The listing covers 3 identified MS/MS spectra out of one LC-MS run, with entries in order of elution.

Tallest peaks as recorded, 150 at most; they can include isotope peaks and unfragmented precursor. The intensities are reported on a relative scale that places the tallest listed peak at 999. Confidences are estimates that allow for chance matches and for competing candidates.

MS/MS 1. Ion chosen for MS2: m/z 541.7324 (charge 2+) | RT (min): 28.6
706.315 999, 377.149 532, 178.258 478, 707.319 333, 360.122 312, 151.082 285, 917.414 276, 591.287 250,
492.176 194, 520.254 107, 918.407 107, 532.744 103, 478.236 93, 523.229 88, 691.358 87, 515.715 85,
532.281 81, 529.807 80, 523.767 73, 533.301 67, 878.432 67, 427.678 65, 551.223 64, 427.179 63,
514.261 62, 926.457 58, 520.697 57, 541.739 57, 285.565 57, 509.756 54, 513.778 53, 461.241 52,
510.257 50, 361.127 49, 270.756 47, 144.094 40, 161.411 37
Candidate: NPPPNADPNM[Oxidation]
Estimated confidence: 0.90
Could also be: none
Explained intensity: 55%
Marked peaks: 377.149 is y3, 492.176 is y4, 520.254 is b5, 591.287 is b6, 706.315 is b7, 917.414 is b9, 360.122 is y3-NH3, 361.127 is y3-NH3 iso1, 707.319 is b7 iso1

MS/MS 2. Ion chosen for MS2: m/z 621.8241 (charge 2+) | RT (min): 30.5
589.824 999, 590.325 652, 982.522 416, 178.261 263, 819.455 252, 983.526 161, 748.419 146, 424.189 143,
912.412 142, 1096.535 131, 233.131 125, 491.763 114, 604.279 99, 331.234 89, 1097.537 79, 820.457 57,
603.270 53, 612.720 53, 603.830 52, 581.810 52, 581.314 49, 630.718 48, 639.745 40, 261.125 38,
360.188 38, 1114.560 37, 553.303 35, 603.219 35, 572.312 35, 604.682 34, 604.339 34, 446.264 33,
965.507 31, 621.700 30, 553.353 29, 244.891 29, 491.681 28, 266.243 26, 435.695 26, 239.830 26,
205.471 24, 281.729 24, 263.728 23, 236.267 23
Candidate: M[Oxidation]IYASSKDAIK
Estimated confidence: 0.99
Could also be: none
Explained intensity: 74%
Marked peaks: 331.234 is y3, 446.264 is y4, 748.419 is y7, 819.455 is y8, 982.522 is y9, 491.763 is y9++, 261.125 is b2, 424.189 is b3, 912.412 is b8, 1096.535 is b10, 233.131 is a2, 589.824 is parent-CH4SO++, 590.325 is parent-CH4SO++ iso1, 820.457 is y8 iso1, 983.526 is y9 iso1, 1097.537 is b10 iso1

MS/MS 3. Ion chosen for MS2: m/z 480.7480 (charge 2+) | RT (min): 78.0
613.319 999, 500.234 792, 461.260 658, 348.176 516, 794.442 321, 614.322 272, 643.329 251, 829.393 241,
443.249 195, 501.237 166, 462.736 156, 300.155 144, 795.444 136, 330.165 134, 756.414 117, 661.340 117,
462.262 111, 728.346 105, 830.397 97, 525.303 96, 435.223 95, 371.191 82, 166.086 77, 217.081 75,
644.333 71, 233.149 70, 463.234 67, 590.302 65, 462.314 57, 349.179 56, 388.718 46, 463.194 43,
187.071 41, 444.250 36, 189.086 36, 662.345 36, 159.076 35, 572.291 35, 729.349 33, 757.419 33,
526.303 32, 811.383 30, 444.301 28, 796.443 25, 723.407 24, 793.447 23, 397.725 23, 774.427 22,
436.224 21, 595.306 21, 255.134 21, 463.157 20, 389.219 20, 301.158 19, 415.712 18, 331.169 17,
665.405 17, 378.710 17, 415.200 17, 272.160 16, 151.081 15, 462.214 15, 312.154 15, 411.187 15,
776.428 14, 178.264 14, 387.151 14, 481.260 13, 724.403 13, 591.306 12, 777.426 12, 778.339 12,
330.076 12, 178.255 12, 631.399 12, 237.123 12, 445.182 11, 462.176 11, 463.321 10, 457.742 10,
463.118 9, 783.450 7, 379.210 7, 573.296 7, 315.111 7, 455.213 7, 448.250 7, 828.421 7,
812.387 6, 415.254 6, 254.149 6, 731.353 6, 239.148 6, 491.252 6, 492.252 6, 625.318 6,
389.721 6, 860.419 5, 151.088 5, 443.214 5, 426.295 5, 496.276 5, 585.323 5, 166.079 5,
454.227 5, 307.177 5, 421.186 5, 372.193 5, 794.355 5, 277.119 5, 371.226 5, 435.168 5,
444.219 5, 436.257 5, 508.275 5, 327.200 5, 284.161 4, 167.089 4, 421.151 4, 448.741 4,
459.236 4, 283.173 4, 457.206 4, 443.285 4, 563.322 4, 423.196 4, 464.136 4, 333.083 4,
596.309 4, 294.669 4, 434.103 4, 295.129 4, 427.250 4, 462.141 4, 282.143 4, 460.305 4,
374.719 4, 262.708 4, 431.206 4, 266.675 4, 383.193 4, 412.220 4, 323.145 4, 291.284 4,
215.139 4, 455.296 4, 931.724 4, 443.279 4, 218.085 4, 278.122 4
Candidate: DAIAELDTL
Estimated confidence: 0.99
Could also be: none
Explained intensity: 73%
Marked peaks: 233.149 is y2, 348.176 is y3, 461.260 is y4, 590.302 is y5, 661.340 is y6, 774.427 is y7, 187.071 is b2, 300.155 is b3, 371.191 is b4, 500.234 is b5, 613.319 is b6, 728.346 is b7, 829.393 is b8, 215.139 is y2-H2O, 330.165 is y3-H2O, 443.249 is y4-H2O, 572.291 is y5-H2O, 643.329 is y6-H2O, 756.414 is y7-H2O, 282.143 is b3-H2O, 595.306 is b6-H2O, 811.383 is b8-H2O, 159.076 is a2, 272.160 is a3, 585.323 is a6, 189.086 is internal DT-CO, 217.081 is internal DT, 218.085 is internal DT iso1, 301.158 is b3 iso1, 331.169 is y3-H2O iso1, 349.179 is y3 iso1, 372.193 is b4 iso1, 501.237 is b5 iso1, 573.296 is y5-H2O iso1, 591.306 is y5 iso1, 596.309 is b6-H2O iso1, 614.322 is b6 iso1, 644.333 is y6-H2O iso1, 662.345 is y6 iso1, 729.349 is b7 iso1, 757.419 is y7-H2O iso1, 812.387 is b8-H2O iso1, 830.397 is b8 iso1

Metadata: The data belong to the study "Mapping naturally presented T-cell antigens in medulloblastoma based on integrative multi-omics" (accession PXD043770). Sample species: Homo sapiens. Recorded for this sample: material: brain tumor tissue; clinical group: medulloblastoma; extract: HLA class I immunoprecipitation (W6/32). The analysis was done without digesting the sample with a protease. MS2 spectra: CID, acquired on Orbitrap Fusion Lumos.